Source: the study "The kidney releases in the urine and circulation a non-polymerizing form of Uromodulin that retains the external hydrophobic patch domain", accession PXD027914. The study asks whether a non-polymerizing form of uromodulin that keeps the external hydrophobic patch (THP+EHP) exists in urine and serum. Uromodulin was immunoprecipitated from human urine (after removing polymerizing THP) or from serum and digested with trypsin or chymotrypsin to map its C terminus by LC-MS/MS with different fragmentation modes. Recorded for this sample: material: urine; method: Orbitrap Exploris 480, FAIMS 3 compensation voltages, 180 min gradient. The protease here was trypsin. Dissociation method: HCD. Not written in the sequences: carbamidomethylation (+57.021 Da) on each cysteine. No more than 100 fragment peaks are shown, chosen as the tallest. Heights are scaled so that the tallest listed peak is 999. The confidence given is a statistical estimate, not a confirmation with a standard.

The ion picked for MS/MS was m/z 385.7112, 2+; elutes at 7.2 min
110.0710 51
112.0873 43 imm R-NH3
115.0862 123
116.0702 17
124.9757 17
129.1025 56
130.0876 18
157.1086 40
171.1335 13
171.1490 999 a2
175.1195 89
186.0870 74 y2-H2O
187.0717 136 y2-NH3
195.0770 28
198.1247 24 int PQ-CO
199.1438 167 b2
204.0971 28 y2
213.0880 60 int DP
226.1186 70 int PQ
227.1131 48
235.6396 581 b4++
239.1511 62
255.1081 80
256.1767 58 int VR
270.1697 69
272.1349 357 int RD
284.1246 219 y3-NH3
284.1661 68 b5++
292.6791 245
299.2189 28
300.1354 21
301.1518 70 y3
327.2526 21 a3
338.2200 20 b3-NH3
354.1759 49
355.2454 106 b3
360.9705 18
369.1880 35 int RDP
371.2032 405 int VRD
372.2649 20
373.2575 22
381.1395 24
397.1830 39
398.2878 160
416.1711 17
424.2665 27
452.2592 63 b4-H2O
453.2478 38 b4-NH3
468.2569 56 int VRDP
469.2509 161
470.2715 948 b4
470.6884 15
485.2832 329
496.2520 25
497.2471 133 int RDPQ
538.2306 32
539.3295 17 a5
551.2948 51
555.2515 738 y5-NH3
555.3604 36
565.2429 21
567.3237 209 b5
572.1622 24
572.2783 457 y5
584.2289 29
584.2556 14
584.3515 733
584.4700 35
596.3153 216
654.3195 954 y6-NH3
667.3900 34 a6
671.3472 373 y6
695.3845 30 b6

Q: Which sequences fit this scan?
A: VVRDPQG, 98%

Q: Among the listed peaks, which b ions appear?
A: b2, b3, b4, b5 and b6.

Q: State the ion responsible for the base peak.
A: Peak at m/z 171.1490, assigned a2: the first 2 residues (VV), charge 1+, minus CO.